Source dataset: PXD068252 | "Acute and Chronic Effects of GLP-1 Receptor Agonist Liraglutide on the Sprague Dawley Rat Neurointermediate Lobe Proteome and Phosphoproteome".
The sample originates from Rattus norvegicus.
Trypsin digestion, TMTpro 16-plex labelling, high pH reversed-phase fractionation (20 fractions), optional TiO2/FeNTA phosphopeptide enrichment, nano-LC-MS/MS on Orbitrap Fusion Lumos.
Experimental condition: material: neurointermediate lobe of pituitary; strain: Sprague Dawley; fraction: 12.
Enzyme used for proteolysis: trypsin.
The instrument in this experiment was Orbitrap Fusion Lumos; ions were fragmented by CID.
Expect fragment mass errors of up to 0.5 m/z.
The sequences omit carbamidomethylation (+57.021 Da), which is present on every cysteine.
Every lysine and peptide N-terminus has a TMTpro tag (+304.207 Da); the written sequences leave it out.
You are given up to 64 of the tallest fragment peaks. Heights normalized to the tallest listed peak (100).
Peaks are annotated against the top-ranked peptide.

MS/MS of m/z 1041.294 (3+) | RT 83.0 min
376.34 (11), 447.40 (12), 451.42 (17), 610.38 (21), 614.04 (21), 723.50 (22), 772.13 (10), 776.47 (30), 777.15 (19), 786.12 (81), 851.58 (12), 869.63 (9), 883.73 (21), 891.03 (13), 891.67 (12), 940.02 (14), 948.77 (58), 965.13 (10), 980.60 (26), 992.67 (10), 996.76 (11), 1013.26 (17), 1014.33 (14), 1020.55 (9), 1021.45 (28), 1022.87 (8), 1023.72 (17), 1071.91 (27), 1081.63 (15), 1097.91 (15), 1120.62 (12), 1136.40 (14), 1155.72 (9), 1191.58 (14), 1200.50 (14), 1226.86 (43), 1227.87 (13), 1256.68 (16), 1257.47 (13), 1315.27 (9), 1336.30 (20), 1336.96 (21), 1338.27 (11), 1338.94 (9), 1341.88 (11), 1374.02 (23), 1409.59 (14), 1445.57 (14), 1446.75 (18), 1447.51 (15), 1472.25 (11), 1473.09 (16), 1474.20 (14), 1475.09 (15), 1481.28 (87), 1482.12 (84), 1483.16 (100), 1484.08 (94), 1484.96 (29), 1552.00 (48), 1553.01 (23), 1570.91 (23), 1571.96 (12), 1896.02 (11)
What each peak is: b1 at 376.34, b2 at 447.40, y1 at 451.42, b3 at 610.38, y5++ at 614.04, b4 at 723.50, y8++ at 776.47, b9++ at 786.12, b5 at 851.58, y2 at 883.73, b11++ at 891.03, b12++ at 948.77, b6 at 980.60, y9++ at 992.67, y3 at 996.76, b13++ at 1013.26, y10++ at 1021.45, y11++ at 1071.91, b7 at 1081.63, y4 at 1097.91, b8-H2O or b15++ at 1120.62, y12++ at 1136.40, y13++ at 1200.50, y5 at 1226.86, y5 M+1 at 1227.87, y14++ at 1256.68, b16++ at 1336.30, y15++ at 1338.27, y6 at 1341.88, y16++ at 1374.02, y8 at 1552.00, y8 M+1 at 1553.01, b9 at 1570.91, b9 M+1 at 1571.96, b12 at 1896.02
Top hit: AAYLQETGKPLDETLKK (99%)
Bond coverage: 15 of 16
Protein match: Annexin A1 (Anxa1, P07150)
Location: 82-98
Species: Rattus norvegicus
Measured neutral mass: 3120.860 Da
Order not shown by the fragments: P10-L11